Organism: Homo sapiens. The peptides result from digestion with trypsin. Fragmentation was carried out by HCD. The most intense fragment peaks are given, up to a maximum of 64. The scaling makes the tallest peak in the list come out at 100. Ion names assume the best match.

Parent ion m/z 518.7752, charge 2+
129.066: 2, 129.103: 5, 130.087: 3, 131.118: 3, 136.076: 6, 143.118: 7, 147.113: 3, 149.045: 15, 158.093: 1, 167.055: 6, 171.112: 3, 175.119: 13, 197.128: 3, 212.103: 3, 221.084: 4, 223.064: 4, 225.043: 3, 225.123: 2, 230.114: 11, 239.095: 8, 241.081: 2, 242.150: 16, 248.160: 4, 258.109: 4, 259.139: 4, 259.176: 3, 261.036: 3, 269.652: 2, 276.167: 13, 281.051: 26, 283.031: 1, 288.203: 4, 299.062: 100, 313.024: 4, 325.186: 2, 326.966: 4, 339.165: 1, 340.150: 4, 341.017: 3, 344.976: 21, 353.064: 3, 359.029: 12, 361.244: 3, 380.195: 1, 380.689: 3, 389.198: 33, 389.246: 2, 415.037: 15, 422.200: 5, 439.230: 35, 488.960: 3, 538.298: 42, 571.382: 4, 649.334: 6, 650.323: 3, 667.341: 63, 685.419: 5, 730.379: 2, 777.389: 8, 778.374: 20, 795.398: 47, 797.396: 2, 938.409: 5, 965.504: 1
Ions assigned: b2+ 129.07, immonium Y 136.08, GI-CO internal 143.12, y1-NH3+ 158.09, GI internal 171.11, y1+ 175.12, QQ[Deamidated]-CO internal 230.11, b3+ 242.15, QQ[Deamidated] internal 258.11, y2-NH3+ 259.14, y4++ 269.65, y2+ 276.17, y6-H2O++ 389.20, y3-NH3+ 422.20, y3+ 439.23, y4+ 538.30, y5-H2O+ 649.33, y5+ 667.34, y6-H2O+ 777.39, y6-NH3+ 778.37, y6+ 795.40, y8+ 965.50
Best hit: AGIQQ[Deamidated]VYTR
Conf.: 99%
Alternative assignments: -
PTMs: deamidation on Q5
Molecular formula: C45H73N13O15
Precursor error: +0.9 ppm
Matched intensity: 53%
Bond coverage: 8 of 8
Source protein: Cullin-1 (CUL1, Q13616)
Protein positions: 26-34
Measured neutral mass: 1035.536 Da